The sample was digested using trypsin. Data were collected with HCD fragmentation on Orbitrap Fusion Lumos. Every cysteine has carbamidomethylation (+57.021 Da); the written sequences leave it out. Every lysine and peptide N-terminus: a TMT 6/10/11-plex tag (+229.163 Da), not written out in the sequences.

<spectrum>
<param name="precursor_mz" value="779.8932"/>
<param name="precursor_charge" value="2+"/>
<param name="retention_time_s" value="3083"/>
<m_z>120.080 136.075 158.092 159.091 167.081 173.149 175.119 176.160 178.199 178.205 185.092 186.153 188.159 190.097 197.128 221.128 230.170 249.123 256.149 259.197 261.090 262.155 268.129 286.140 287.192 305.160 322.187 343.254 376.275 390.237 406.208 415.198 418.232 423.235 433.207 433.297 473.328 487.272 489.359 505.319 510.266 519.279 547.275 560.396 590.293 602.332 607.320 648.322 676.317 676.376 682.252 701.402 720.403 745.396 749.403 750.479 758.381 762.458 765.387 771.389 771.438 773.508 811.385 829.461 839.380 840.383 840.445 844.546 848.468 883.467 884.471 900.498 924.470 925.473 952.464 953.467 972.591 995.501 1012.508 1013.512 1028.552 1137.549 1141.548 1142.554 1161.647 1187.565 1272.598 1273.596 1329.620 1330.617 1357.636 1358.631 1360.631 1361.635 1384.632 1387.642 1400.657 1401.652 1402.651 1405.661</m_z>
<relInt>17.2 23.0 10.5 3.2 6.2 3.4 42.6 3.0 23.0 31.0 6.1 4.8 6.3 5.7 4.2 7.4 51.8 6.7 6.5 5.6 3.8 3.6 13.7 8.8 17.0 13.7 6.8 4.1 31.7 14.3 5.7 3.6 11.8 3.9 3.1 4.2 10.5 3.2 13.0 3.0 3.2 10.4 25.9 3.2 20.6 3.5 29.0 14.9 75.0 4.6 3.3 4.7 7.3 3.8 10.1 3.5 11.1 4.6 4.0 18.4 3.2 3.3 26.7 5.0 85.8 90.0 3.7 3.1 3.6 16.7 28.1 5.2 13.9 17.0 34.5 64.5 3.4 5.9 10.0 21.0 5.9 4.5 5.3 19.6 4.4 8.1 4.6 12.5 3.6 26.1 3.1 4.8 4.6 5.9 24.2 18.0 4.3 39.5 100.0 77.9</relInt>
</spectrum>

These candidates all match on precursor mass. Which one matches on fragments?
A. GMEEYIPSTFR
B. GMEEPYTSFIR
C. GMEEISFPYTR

Which one? A, GMEEYIPSTFR. Matched b and y ions: 16 for A, 9 for B and 9 for C.

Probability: 0.99
What each peak is: 120.08 Imm-F | 136.08 Imm-Y | 158.09 y1-NH3 | 175.12 y1 | 230.17 intact tag | 259.20 a1 | 268.13 PST-H2O internal | 286.14 PST internal | 287.19 b1 | 305.16 y2-NH3 | 322.19 y2 | 390.24 a2 | 406.21 y3-NH3 | 418.23 b2 | 423.24 y3 | 433.21 PSTF internal | 510.27 y4 | 519.28 a3 | 547.28 b3 | 590.29 y5-NH3 | 607.32 y5 | 648.32 a4 | 676.32 b4 | 720.40 y6 | 811.39 a5 | 839.38 b5 | 840.38 b5 isotope | 883.47 y7 | 924.47 a6 | 952.46 b6 | 1012.51 y8 | 1141.55 y9 | 1272.60 y10